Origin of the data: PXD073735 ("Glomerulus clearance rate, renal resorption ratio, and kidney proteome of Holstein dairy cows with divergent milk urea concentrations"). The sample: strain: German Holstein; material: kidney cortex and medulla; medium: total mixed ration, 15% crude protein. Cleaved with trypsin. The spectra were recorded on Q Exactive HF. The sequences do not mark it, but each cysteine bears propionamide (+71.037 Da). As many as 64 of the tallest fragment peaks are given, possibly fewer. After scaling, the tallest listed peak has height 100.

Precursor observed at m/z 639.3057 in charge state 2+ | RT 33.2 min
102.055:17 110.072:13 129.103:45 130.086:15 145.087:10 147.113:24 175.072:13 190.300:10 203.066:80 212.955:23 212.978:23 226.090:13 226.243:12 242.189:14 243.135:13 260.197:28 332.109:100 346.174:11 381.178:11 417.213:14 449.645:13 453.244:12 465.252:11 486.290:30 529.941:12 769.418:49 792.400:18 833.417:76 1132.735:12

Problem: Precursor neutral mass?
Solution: In daltons, 1276.597, from (m/z − 1.00728) × 2.

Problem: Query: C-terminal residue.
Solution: Lysine, K.

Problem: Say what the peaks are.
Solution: 102.06 immonium E | 129.10 y1-H2O | 130.09 y1-NH3 | 147.11 y1 | 175.07 a2 | 203.07 b2 | 243.14 internal EL | 332.11 b3 | 381.18 y3 | 417.21 y7++ | 453.24 internal LPNQ | 769.42 y7-CH4SO | 833.42 y7

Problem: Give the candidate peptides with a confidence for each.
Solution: SDELPNQLSM(ox)K
Confidence: 0.99

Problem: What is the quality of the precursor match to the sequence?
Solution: The theoretical value, m/z 639.3057, yields a relative error of -0.1 ppm.